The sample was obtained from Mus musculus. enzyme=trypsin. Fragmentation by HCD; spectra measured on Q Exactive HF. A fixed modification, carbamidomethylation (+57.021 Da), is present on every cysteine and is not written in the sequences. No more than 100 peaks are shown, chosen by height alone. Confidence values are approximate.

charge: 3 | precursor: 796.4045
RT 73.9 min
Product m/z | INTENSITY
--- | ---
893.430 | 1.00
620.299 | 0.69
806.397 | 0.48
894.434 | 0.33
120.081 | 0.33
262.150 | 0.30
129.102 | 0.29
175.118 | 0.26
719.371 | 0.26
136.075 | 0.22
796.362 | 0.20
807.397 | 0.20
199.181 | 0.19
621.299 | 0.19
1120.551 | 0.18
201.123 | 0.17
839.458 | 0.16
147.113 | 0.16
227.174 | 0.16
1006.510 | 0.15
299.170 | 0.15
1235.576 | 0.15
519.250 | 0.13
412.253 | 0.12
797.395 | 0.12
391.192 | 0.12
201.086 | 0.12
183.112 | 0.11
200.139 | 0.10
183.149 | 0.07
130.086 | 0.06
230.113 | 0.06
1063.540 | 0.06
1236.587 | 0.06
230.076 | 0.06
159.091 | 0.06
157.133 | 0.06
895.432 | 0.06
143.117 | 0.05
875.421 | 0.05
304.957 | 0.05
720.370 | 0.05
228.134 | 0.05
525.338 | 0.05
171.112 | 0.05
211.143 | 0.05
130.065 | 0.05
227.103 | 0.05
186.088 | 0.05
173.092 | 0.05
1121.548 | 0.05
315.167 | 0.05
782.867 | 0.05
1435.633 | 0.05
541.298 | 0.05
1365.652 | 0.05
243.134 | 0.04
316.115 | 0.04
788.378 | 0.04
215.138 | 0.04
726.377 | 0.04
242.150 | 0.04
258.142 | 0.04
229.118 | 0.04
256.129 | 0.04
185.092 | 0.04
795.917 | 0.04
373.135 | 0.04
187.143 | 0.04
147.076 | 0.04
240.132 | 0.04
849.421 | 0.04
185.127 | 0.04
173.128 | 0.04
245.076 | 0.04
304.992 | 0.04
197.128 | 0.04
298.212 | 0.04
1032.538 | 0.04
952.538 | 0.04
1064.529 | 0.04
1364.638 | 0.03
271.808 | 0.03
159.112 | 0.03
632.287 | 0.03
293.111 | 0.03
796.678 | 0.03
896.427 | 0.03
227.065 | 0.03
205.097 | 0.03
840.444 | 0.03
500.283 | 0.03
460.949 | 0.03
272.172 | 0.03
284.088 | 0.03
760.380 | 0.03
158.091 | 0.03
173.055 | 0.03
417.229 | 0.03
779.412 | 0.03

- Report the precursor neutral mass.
  2386.192 Da, i.e. (m/z − 1.00728) × 3.

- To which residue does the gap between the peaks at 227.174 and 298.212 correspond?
  They sit 71.038 apart, and that matches alanine (A) (residue mass 71.037).

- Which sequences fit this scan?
  * ILANLEQGLAEDGGLSSVTQESR	99%

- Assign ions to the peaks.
  143.117 = internal GL-CO | 157.133 = internal LA-CO | 158.091 = y1-NH3 | 171.112 = internal GL | 173.055 = internal DG | 173.092 = internal AE-CO | 173.128 = internal LS-CO | 175.118 = y1 | 183.112 = internal LS-H2O | 185.127 = internal LA | 186.088 = internal AN | 199.181 = a2 | 200.139 = internal NL-CO | 201.086 = internal AE | 201.123 = internal LS | 215.138 = internal LE-CO | 227.065 = internal ED-H2O | 227.174 = b2 | 228.134 = internal NL | 230.076 = internal DGG | 230.113 = internal TQ | 240.132 = internal GLS-H2O | 242.150 = internal GLA | 243.134 = internal LE | 245.076 = internal ED | 258.142 = internal GLS | 262.150 = y2 | 298.212 = b3 | 299.170 = internal LAN | 315.167 = internal GGLS | 316.115 = internal AED | 373.135 = internal AEDG | 391.192 = y3 | 412.253 = b4 | 519.250 = y4 | 525.338 = b5 | 620.299 = y5 | 621.299 = y5 M+1 | 719.371 = y6 | 720.370 = y6 M+1 | 788.378 = y7-H2O | 806.397 = y7 | 807.397 = y7 M+1 | 839.458 = b8 | 875.421 = y8-H2O | 893.430 = y8 | 894.434 = y8 M+1 | 895.432 = y8 M+2 | 952.538 = b9 | 1006.510 = y9 | 1063.540 = y10 | 1120.551 = y11 | 1121.548 = y11 M+1 | 1235.576 = y12 | 1236.587 = y12 M+1 | 1364.638 = y13 | 1365.652 = y13 M+1

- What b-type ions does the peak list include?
  b2, b3, b4, b5, b8 and b9.

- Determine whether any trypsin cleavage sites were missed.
  Zero missed sites.

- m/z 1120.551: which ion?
  Identity of m/z 1120.551: y11 - the last 11 residues (GGLSSVTQESR), charge 1+.